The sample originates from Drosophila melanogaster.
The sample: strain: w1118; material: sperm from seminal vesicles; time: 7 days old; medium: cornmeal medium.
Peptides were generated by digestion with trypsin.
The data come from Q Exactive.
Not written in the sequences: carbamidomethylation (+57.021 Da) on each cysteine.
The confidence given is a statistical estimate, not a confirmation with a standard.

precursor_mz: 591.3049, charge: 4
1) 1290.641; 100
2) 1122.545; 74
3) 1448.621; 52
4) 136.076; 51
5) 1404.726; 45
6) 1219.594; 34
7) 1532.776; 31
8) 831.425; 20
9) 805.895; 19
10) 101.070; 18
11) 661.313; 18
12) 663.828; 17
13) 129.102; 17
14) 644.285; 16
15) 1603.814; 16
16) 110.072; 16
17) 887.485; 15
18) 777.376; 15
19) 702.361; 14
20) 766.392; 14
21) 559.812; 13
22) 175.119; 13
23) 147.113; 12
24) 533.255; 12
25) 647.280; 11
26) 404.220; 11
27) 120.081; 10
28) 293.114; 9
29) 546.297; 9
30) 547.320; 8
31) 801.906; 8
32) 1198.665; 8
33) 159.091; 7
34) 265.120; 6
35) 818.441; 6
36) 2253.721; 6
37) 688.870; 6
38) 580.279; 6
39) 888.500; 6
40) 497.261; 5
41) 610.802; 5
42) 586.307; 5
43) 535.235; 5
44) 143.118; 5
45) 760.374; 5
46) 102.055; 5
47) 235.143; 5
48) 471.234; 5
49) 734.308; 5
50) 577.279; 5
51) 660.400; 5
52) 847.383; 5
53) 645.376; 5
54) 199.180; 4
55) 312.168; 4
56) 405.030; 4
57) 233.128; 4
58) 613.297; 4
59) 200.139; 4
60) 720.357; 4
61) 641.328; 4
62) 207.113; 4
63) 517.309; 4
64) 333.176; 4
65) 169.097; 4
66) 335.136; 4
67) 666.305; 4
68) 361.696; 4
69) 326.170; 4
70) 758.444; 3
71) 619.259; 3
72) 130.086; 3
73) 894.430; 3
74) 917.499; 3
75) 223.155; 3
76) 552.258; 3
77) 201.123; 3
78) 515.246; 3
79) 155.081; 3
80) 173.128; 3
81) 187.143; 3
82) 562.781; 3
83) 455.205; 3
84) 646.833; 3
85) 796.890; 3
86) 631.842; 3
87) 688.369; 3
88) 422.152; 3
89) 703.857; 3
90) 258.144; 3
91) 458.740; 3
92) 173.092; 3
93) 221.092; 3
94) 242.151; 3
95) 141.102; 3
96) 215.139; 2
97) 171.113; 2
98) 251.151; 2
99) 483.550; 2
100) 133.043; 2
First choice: RLEAELGSHEPAIQAVQEAGEK
ID confidence: secure
Modified residues: none
Formula: C100H164N30O36
Monoisotopic mass: 2361.1925 Da
Precursor mass error: -0.8 ppm
Matched intensity: 42%
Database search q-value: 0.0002
From protein: Spectrin alpha chain (alpha-Spec, P13395)
Protein positions: 1756-1777
Species: Drosophila melanogaster
Marked peaks: b12 (1290.641); b10 (1122.545); b11 (1219.594); y8 (831.425); imm Q (101.070); y6 (661.313); y1-H2O (129.102); y6-NH3 (644.285); imm H (110.072); b13++ (702.361); b14++ (766.392); y1 (147.113); y5 (533.255); y4 (404.220); b15++ (801.906); b9++ (497.261); y7 (760.374); imm E (102.055); y9-H2O++ (471.234); y3 (333.176); y1-NH3 (130.086); y5-H2O (515.246); y2-H2O (258.144)